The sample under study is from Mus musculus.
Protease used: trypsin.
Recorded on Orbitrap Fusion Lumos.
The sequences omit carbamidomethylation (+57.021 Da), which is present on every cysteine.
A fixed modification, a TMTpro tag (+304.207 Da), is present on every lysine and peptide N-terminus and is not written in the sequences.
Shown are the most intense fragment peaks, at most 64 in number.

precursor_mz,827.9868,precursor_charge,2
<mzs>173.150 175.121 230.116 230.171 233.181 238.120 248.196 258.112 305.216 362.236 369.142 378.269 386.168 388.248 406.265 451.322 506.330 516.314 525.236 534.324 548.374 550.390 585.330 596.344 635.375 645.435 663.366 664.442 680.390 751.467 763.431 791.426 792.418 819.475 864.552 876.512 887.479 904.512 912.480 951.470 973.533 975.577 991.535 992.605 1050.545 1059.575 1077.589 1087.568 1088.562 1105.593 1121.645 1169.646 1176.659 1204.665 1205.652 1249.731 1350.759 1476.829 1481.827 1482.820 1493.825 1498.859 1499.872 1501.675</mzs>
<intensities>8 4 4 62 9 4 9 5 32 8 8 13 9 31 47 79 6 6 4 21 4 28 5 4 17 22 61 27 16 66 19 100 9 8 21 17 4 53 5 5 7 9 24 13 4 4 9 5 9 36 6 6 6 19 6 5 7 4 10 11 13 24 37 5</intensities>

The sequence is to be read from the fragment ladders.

Precursor at m/z 827.9868 and 2+, hence neutral mass 1653.959 Da.

y series, read from the C-terminus, starting from water plus a proton (19.018):
y1 451.322: +432.304 = K(+304.21)
y2 550.390: +99.068 = V
y3 664.442: +114.052 = N
y4 751.467: +87.025 = S
y5 864.552: +113.085 = L/I
y6 992.605: +128.053 = Q
y7 1121.645: +129.040 = E
Last y ion to whole peptide (MH+): 533.32 = maybe Q + T, after taking off the terminal +304.21; order not shown

b fragments, read from the N-terminus, starting with one proton (1.007):
b1 406.265: +405.258 = T with the terminal +304.21
b2 534.324: +128.059 = Q
b3 663.366: +129.042 = E
b4 791.426: +128.060 = Q
b5 904.512: +113.086 = L/I
b6 991.535: +87.023 = S
b7 1105.593: +114.058 = N
b8 1204.665: +99.072 = V
Difference between MH+ less water and the last b ion: 432.29 = K(+304.21)

Match: TQEQISNVK, calculated mass 1653.955 Da. The masses do not tell L from I, so that choice is not read from the ladders.

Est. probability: 0.99
Labelled peaks: 230.116 int QE-CO, 258.112 int QE, 305.216 cleaved tag, 378.269 a1, 386.168 int QEQ, 406.265 b1, 451.322 y1, 506.330 a2, 516.314 b2-H2O, 534.324 b2, 550.390 y2, 635.375 a3, 663.366 b3, 664.442 y3, 751.467 y4, 763.431 a4, 791.426 b4, 819.475 precursor-NH3++, 864.552 y5, 876.512 a5, 887.479 b5-NH3, 904.512 b5, 973.533 b6-H2O, 975.577 y6-NH3, 991.535 b6, 992.605 y6, 1077.589 a7, 1087.568 b7-H2O, 1088.562 b7-NH3, 1105.593 b7, 1121.645 y7, 1176.659 a8, 1204.665 b8, 1249.731 y8